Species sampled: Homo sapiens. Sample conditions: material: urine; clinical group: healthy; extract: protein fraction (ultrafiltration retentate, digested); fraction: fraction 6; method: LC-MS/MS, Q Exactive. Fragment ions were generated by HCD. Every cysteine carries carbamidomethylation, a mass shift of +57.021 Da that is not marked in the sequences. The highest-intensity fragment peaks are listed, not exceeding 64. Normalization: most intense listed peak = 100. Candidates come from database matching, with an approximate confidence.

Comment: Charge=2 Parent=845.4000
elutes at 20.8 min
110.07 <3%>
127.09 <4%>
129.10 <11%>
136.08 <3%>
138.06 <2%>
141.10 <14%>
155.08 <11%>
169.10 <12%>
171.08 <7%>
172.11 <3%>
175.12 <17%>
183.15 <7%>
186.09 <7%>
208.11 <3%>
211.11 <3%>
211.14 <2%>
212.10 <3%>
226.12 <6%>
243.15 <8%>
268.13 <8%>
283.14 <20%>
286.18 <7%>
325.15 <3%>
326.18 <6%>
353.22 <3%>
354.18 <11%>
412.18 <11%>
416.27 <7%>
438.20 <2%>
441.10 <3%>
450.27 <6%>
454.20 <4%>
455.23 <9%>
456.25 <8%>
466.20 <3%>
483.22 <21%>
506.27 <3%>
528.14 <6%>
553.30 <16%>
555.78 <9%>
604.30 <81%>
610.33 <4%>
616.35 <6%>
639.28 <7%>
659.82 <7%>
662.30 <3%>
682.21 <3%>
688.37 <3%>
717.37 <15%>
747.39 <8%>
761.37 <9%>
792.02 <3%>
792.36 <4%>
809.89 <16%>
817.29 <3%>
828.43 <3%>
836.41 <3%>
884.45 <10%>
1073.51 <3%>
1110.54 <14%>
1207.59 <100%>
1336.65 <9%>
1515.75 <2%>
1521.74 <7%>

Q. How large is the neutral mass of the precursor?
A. First m/z − 1.00728, then × 2: 1688.785 Da.

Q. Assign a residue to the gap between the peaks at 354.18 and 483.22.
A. The interval measures 129.04 and matches glutamate (E), residue mass 129.04.

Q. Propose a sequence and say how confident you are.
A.
  APGQEPPEHMAELQR (fairly high)

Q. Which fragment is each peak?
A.
| m/z | ion |
|---|---|
| 110.07 | imm H |
| 127.09 | internal-PG-CO |
| 141.10 | a2 |
| 155.08 | internal-PG |
| 169.10 | b2 |
| 175.12 | y1 |
| 186.09 | internal-GQ |
| 208.11 | b3-H2O |
| 226.12 | b3 |
| 283.14 | internal-PGQ |
| 326.18 | a4 |
| 354.18 | b4 |
| 416.27 | y3 |
| 455.23 | a5 |
| 466.20 | b5-NH3 |
| 483.22 | b5 |
| 555.78 | y9²⁺ |
| 604.30 | y10²⁺ |
| 616.35 | y5 |
| 659.82 | y11-H2O²⁺ |
| 747.39 | y6 |
| 761.37 | y13²⁺ |
| 809.89 | y14²⁺ |
| 836.41 | precursor-H2O²⁺ |
| 884.45 | y7 |
| 1110.54 | y9 |
| 1207.59 | y10 |
| 1336.65 | y11 |
| 1521.74 | y13 |

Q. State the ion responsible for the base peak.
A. The ion observed at m/z 1207.59 is y10. It represents the last 10 residues (PPEHMAELQR), charge 1+.